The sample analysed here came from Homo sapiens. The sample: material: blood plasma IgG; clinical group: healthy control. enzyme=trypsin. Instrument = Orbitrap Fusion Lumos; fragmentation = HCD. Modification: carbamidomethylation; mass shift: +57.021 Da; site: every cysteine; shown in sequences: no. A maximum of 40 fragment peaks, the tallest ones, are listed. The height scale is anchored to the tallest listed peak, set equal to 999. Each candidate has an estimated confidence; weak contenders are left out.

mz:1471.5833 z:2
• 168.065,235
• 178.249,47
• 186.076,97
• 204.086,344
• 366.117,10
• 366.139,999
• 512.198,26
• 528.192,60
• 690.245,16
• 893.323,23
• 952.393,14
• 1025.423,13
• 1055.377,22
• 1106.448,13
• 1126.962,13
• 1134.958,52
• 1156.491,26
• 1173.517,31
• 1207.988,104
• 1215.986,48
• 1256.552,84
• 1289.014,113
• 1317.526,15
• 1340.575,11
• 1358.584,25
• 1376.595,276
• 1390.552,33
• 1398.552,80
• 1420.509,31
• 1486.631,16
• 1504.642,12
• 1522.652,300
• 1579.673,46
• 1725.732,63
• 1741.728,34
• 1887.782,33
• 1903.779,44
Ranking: none found
Neutral mass: 2941.152 Da